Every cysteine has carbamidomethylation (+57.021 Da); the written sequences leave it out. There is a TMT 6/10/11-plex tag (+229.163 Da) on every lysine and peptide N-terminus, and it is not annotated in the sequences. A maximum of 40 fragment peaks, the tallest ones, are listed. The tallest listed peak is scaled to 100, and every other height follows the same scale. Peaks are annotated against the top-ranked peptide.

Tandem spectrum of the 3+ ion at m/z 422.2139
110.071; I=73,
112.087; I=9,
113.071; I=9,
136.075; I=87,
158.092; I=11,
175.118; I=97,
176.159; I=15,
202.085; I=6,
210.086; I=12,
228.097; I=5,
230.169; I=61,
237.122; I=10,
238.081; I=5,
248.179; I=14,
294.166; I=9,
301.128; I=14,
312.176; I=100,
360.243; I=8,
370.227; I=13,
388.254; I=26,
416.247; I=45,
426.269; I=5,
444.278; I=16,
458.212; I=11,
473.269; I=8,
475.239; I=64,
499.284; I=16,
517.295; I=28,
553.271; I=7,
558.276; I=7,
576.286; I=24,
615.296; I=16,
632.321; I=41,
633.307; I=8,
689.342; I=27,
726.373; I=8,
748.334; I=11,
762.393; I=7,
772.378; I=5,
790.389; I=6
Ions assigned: y1 +R at 175.12, y2 +H at 312.18, y3 +Y at 475.24, y4 +T at 576.29, y5 +G at 633.31, y6 +D at 748.33, b1 +W at 416.25, b2 +T at 517.30, b3 +D at 632.32, b4 +G at 689.34, b5 +T at 790.39, y1-NH3 at 158.09, y2-H2O at 294.17, y3-NH3 at 458.21, y4-H2O at 558.28, y5-H2O at 615.30, b2-H2O at 499.28, b5-H2O at 772.38, a1 at 388.25, a5 at 762.39, int YH at 301.13, imm. H at 110.07, imm. R-NH3 at 112.09, imm. Y at 136.08, tag ion at 230.17
Sequences that fit:
#1 WTDGTYHR, probability 99%
Mods: only the fixed ones; Chemical formula: C54[13C]4H82N15[15N]O16; Intensity explained: 85%; Bonds covered: 7 of 7; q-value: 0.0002; Neutral mass: 1263.620 Da; Residues the ladder does not order: none

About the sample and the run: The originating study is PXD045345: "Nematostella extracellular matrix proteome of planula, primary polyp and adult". Origin (species): Nematostella vectensis. The sample: material: decellularized mesoglea (extracellular matrix). Enzymatic digestion was performed using trypsin. The measurements were made on Q Exactive.